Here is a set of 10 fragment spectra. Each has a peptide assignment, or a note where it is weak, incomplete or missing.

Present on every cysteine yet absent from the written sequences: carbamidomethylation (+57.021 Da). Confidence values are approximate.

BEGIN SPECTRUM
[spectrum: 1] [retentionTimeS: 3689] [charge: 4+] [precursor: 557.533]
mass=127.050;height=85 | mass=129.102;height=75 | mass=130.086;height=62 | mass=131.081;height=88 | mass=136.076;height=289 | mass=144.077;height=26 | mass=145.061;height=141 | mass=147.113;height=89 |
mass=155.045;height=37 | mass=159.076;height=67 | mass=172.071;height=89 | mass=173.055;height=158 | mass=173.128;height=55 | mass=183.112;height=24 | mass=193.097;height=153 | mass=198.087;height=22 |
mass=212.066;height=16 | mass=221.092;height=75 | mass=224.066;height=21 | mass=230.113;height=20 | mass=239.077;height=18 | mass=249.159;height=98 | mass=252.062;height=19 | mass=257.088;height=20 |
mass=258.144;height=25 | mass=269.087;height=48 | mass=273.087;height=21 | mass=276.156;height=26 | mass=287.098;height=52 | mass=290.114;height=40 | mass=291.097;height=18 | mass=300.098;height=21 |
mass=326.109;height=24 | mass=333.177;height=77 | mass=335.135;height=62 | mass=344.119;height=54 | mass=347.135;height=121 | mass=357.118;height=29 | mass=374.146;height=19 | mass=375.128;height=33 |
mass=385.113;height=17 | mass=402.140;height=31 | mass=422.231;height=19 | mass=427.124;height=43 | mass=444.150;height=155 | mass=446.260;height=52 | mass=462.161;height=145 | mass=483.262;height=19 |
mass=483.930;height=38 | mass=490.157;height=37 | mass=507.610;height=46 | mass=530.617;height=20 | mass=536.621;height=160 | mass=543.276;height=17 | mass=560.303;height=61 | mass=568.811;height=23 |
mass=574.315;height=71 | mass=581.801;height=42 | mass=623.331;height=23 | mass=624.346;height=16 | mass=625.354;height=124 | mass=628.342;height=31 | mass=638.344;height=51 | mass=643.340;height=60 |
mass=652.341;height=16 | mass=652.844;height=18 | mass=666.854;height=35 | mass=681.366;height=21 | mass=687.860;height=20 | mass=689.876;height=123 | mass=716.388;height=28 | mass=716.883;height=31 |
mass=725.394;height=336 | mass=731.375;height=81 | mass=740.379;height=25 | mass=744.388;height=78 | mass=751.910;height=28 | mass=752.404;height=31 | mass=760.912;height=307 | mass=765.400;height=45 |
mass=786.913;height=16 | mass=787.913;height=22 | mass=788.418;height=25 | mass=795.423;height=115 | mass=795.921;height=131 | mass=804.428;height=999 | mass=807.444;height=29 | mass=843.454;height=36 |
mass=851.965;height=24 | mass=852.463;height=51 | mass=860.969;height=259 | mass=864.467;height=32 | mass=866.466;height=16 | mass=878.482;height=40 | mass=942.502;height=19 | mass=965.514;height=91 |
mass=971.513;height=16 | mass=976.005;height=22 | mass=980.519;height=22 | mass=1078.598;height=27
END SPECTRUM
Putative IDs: no confident match

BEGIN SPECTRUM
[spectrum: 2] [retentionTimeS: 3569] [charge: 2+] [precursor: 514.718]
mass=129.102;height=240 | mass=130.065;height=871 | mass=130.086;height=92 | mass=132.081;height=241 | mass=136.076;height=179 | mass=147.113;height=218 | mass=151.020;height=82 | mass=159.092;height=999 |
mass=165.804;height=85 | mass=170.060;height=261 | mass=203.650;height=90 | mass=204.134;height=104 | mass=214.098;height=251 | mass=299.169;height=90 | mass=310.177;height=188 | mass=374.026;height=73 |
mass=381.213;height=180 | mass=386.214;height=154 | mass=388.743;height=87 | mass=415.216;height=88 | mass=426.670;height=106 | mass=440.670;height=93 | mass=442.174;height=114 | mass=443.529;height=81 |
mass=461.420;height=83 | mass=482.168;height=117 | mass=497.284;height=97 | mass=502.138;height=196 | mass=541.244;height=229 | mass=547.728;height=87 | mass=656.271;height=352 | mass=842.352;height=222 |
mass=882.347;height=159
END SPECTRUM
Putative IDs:
  WWDCAYK	99%
Intensity explained: 45%
Identified fragments: y1+ (147.113) | y2+ (310.177) | y3+ (381.213) | y4+ (541.244) | y5+ (656.271) | y6+ (842.352) | y1-H2O+ (129.102) | y1-NH3+ (130.086) | Imm-Y (136.076) | Imm-W (159.092)

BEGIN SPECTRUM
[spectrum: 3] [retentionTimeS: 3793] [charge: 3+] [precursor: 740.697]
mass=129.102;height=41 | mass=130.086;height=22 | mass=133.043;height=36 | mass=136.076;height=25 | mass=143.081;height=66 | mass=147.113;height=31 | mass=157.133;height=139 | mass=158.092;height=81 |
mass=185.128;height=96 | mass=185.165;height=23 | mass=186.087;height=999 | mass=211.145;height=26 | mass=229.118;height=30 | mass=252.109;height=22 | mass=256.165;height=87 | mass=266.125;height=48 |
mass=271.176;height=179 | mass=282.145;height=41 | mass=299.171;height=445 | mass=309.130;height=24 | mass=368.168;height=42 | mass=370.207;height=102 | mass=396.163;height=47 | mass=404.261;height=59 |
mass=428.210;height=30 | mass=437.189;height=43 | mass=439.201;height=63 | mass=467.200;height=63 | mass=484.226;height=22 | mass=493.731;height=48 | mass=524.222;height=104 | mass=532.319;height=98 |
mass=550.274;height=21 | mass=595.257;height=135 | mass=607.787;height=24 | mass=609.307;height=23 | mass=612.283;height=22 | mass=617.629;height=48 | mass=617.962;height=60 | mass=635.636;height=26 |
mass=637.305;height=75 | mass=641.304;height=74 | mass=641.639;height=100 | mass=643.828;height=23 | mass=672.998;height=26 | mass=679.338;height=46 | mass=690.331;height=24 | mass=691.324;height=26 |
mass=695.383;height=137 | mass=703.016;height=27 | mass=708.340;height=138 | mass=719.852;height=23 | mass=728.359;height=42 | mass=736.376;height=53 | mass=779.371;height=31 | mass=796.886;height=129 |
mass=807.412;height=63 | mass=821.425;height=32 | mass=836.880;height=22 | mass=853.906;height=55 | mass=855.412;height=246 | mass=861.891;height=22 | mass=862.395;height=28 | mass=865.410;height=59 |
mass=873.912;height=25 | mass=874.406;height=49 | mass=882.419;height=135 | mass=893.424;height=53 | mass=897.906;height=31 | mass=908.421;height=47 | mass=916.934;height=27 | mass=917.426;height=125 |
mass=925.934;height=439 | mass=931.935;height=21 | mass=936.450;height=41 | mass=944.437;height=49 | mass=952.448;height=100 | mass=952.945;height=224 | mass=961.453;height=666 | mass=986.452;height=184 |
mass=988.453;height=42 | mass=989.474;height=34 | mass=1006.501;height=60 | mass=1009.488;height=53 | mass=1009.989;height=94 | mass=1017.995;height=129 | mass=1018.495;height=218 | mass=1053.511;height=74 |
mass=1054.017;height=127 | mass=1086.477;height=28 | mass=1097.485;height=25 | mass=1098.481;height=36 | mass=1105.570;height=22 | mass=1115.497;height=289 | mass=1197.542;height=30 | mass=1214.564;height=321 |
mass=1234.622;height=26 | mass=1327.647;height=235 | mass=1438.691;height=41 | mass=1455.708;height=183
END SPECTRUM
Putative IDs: unknown

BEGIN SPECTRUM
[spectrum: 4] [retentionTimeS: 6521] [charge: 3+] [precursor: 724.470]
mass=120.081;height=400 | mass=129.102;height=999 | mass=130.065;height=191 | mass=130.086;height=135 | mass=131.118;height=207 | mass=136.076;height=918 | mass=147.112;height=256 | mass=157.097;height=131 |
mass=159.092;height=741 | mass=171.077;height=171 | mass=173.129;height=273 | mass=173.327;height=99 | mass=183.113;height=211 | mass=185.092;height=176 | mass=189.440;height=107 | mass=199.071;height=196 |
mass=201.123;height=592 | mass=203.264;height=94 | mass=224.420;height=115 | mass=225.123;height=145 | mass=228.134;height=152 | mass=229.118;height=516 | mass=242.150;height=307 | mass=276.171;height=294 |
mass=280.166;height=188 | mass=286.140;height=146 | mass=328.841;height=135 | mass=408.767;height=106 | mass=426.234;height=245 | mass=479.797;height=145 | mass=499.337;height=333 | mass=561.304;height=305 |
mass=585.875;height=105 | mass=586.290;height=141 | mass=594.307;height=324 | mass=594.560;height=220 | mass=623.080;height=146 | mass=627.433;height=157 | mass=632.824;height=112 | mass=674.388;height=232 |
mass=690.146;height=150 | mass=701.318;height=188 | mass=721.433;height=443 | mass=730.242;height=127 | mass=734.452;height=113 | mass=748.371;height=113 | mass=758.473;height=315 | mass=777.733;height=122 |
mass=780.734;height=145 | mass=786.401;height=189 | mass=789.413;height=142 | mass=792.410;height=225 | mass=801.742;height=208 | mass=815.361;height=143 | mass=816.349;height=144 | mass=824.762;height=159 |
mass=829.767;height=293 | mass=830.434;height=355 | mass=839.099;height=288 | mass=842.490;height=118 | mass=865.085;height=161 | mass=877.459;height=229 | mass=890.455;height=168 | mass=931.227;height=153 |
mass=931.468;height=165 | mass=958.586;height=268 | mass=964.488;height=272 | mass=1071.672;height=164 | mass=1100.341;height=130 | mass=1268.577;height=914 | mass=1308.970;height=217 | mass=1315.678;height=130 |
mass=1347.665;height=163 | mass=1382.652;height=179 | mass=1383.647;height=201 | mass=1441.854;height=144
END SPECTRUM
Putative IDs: none found

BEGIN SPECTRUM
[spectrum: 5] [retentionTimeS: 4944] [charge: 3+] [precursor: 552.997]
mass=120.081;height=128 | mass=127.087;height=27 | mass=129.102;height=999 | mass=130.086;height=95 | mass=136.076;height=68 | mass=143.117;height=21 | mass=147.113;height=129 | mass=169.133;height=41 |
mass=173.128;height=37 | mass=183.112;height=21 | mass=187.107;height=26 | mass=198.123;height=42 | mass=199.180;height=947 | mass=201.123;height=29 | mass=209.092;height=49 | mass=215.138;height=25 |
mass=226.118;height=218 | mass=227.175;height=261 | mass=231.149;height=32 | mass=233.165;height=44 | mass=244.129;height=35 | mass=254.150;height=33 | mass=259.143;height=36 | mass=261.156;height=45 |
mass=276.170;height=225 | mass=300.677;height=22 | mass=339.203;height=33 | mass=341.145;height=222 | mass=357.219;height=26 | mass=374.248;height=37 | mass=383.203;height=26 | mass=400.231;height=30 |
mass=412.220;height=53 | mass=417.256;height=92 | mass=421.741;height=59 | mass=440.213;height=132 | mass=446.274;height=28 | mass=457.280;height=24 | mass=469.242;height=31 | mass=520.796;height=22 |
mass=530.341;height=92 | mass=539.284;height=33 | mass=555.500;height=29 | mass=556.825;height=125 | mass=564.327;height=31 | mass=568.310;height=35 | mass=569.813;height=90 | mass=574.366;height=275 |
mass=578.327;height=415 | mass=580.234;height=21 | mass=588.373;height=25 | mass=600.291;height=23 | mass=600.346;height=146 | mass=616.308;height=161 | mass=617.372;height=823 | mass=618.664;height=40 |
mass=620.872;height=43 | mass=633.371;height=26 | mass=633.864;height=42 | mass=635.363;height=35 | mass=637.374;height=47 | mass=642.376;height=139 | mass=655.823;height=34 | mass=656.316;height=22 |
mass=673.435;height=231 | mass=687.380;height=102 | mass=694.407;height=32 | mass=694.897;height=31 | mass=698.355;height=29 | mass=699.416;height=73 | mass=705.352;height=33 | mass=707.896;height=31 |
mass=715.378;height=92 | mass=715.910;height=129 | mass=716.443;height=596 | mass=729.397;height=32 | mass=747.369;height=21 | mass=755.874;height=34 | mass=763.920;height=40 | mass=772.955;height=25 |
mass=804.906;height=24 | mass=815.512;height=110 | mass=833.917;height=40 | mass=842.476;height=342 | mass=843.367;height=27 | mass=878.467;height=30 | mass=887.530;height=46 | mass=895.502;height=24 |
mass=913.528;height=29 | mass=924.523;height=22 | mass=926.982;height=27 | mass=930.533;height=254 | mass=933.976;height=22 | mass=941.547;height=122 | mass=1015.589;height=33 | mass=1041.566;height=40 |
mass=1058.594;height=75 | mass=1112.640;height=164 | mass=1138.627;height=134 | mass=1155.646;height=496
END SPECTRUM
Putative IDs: unknown

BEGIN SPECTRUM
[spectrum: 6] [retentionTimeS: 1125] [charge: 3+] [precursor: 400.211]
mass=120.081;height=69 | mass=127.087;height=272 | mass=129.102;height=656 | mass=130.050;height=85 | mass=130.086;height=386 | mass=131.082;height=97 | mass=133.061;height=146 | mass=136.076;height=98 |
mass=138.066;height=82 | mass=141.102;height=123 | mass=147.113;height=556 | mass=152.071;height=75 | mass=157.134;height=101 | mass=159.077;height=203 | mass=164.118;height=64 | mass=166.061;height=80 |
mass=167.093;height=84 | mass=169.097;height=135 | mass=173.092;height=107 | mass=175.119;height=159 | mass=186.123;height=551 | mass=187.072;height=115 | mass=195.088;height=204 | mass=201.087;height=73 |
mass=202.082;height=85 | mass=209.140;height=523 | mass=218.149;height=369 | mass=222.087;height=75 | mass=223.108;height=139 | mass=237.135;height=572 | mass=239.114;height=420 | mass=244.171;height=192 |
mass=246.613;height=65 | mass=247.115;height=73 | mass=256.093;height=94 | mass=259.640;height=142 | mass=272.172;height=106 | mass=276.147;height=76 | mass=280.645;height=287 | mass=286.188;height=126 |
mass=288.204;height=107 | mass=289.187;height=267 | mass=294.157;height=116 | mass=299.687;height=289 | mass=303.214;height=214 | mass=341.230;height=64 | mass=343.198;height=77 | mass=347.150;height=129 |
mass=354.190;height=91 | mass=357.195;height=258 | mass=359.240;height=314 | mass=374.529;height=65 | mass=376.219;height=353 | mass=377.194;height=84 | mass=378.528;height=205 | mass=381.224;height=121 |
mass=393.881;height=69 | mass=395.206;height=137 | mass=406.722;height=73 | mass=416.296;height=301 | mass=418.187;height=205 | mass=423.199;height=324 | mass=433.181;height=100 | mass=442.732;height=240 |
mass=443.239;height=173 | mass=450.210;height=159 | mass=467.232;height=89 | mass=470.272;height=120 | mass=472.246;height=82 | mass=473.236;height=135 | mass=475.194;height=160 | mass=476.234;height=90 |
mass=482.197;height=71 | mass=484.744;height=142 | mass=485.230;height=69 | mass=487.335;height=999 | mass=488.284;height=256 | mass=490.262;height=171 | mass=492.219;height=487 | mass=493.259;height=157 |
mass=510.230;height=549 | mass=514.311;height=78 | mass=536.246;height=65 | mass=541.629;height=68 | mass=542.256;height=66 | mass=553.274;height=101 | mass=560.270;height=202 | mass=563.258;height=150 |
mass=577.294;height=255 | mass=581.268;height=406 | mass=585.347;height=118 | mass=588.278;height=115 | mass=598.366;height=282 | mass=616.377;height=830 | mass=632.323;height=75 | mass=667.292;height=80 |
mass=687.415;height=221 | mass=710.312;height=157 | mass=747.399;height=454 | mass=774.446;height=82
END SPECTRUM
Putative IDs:
  NVTHGISNSAAK	99%
Intensity explained: 29%
Identified fragments: y1+ (147.113) | y2+ (218.149) | y3+ (289.187) | y4+ (376.219) | y5+ (490.262) | y6+ (577.294) | y8+ (747.399) | y9++ (442.732) | y10++ (493.259) | y1-H2O+ (129.102) | y1-NH3+ (130.086) | y5-H2O+ (472.246) | y5-NH3+ (473.236) | y6-NH3+ (560.270) | y10-NH3++ (484.744) | b5-NH3+ (492.219) | b5-NH3++ (246.613) | a2+ (186.123) | int VTHG (395.206)

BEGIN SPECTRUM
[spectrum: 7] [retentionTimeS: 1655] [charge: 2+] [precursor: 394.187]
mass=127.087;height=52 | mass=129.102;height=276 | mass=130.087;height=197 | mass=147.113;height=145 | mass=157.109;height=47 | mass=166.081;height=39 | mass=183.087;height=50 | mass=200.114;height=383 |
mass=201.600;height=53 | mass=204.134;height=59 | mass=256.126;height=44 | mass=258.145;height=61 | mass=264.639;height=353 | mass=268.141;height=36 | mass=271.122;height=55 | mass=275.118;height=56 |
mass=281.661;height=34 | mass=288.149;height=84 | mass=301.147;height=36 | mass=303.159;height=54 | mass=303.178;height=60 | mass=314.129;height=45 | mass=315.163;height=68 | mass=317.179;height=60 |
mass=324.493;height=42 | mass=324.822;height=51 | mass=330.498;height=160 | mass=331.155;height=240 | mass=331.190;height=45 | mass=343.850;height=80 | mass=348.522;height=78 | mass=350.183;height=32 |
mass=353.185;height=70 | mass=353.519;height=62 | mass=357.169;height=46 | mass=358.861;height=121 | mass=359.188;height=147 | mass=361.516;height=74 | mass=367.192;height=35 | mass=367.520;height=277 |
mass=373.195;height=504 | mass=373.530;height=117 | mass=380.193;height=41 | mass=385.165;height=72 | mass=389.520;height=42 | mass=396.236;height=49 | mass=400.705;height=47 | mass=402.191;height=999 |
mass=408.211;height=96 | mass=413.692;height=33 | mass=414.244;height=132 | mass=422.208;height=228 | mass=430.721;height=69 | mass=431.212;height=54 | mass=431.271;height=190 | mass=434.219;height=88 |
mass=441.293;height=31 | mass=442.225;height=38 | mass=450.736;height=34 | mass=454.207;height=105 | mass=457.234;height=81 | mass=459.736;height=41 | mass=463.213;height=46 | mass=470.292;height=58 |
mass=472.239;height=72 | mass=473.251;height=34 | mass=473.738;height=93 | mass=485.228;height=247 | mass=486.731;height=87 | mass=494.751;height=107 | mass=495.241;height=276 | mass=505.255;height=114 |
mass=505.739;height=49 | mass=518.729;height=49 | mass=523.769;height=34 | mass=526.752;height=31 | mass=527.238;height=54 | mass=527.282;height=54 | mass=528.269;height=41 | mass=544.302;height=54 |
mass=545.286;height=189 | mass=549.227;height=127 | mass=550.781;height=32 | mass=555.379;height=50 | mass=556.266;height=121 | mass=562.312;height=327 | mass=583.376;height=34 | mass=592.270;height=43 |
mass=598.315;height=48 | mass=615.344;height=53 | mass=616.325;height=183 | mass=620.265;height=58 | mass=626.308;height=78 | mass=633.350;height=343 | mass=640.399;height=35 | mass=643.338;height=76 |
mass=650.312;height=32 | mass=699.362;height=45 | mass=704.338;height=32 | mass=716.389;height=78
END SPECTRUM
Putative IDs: unidentified

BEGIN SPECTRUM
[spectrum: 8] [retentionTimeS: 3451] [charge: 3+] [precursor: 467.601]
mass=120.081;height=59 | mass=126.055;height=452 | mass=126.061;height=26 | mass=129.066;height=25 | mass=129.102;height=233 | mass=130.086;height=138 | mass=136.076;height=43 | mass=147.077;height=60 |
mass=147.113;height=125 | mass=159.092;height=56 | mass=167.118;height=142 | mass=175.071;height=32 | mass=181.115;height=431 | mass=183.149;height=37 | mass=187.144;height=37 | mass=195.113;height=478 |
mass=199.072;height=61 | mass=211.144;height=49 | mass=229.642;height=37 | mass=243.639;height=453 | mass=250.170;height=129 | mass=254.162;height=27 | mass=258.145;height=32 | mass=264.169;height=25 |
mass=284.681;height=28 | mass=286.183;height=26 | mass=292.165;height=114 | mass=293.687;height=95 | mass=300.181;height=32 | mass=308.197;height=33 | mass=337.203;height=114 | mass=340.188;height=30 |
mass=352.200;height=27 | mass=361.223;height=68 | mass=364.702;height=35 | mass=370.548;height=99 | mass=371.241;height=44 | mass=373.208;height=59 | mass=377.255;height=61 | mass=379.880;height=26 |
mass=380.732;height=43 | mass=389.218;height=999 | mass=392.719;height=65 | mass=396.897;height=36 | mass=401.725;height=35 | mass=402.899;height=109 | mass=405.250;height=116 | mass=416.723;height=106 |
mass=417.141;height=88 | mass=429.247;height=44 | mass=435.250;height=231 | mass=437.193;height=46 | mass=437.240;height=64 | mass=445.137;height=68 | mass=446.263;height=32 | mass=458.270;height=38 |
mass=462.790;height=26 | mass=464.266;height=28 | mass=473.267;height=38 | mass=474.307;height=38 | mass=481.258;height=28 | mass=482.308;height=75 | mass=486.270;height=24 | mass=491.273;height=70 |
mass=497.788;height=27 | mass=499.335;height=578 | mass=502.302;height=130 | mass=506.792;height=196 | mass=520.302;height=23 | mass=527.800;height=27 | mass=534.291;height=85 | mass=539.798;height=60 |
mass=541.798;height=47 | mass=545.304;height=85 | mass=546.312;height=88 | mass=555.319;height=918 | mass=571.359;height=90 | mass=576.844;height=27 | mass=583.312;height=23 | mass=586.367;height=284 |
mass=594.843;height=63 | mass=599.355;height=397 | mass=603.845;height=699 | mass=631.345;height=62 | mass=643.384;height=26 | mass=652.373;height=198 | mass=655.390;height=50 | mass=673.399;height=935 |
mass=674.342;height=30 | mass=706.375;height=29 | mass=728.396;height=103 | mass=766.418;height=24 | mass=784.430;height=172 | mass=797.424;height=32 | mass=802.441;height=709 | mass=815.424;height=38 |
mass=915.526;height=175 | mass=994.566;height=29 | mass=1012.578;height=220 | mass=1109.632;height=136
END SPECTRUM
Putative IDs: no reliable match

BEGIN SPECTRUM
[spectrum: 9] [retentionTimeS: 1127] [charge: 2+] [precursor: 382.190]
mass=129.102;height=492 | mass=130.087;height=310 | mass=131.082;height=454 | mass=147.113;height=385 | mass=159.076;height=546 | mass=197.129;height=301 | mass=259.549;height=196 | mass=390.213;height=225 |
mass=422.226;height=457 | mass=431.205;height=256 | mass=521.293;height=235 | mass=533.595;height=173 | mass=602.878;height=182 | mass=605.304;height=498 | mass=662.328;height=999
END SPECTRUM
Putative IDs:
  TGGGTGWK	80%
  another sequence or form	20%
Identified fragments: y1+ (147.113) | y3+ (390.213) | y6+ (605.304) | y7+ (662.328) | b2+ (159.076) | y1-H2O+ (129.102) | y1-NH3+ (130.087) | a2+ (131.082)

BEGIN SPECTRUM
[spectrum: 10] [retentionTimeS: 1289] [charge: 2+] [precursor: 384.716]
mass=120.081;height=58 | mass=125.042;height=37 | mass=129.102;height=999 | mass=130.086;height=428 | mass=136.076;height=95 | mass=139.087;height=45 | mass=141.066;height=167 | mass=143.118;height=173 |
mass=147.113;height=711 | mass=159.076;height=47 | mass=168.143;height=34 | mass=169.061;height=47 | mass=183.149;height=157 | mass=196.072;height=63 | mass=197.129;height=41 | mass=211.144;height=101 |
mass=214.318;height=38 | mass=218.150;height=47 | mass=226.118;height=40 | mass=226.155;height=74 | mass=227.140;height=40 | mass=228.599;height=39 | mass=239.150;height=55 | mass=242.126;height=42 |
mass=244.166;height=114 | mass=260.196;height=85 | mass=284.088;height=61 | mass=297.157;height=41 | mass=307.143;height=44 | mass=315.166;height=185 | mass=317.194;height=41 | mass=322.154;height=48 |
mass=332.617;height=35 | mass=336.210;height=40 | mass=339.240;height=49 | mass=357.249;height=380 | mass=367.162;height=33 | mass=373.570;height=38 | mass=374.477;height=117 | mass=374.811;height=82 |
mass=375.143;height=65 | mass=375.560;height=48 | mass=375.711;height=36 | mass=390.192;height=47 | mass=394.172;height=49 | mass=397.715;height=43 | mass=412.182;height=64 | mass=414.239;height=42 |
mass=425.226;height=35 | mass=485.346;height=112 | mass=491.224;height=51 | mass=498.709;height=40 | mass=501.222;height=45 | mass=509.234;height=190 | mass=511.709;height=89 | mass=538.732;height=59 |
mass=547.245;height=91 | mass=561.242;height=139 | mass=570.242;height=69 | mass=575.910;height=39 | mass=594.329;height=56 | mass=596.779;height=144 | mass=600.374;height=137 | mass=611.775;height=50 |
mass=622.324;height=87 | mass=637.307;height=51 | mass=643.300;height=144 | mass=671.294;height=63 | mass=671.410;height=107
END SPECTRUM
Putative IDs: unassigned

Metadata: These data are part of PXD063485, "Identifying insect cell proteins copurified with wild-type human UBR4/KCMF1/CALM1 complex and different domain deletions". The sample originates from Trichoplusia ni. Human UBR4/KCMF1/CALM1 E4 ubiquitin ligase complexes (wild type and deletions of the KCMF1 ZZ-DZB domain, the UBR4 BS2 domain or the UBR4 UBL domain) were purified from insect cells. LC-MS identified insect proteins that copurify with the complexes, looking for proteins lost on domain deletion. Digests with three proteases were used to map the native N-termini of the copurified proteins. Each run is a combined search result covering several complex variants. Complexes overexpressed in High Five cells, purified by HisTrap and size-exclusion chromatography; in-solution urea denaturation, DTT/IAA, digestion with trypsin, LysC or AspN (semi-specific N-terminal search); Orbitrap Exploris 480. Sample conditions: strain: High Five cells; material: purified recombinant human UBR4/KCMF1/CALM1 complex with copurified insect proteins; extract: HisTrap affinity and size-exclusion purification. Protease: trypsin. Data were collected with HCD fragmentation on Orbitrap Exploris 480.